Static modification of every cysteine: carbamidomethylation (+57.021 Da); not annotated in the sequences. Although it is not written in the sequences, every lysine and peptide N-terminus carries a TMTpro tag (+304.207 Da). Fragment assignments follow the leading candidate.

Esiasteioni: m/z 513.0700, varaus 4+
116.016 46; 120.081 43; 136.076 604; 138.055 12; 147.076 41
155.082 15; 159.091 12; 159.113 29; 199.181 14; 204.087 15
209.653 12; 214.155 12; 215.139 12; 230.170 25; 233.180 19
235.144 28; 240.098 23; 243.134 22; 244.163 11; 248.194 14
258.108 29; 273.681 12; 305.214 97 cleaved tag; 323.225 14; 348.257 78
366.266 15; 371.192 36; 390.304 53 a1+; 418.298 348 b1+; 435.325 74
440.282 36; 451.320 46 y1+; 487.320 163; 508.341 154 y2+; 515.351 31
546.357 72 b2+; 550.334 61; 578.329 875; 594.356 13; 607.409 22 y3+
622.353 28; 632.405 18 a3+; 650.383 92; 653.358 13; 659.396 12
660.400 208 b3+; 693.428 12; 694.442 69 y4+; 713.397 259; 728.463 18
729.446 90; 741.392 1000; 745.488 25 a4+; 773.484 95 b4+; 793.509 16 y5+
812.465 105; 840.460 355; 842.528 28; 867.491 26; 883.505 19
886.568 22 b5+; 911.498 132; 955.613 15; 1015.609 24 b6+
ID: LQNILEQIVSVGK (0.99)
PTMs: only the fixed ones | Intensity explained: 21% | Backbone bonds with an ion: 11 of 12 | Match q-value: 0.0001 | Species: Rattus norvegicus | Observed mass: 2048.251 Da | Residues whose order the peaks leave open: Q7-I8

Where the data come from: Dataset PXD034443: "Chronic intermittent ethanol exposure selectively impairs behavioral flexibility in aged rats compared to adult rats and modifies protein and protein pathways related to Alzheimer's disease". Source species: Rattus norvegicus. The sample: material: hippocampus; time: aged (70 weeks old at start); tmt mix: ethanol gavage and water gavage rats; fraction: 3. Protease: trypsin. MS/MS acquired on Q Exactive HF.